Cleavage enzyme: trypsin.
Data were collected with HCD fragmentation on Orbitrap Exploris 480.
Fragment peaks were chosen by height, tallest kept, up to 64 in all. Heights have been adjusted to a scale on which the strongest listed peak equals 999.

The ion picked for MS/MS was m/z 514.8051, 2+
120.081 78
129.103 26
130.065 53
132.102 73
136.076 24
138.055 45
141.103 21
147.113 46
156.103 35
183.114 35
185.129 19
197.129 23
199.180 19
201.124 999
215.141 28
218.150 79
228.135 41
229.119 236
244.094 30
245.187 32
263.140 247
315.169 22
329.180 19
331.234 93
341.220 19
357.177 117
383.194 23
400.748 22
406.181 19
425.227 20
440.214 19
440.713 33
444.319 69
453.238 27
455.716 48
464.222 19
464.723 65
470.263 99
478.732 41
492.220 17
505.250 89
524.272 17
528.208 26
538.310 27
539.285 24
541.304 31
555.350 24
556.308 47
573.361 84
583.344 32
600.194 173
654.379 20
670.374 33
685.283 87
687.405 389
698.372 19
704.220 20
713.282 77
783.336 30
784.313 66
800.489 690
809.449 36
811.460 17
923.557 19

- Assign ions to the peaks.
  a2 at 201.124, y7 at 800.489, y6 at 687.405, b2 at 229.119, LNE internal at 357.177, ILNE internal at 470.263, y3 at 331.234, y5 at 573.361, y2 at 218.150, y4 at 444.319, y1 at 147.113, LN internal at 228.135, y6-NH3 at 670.374, NE internal at 244.094, y1-H2O at 129.103, y5-H2O at 555.350, y7 2+ at 400.748, LA internal at 185.129, b6 at 698.372, ILN internal at 341.220, b7 at 811.460

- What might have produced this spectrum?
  {"DILNELLAK": "firm"}

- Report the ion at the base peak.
  The peak at m/z 201.124 is a2: the first 2 residues (DI), charge 1+, minus CO.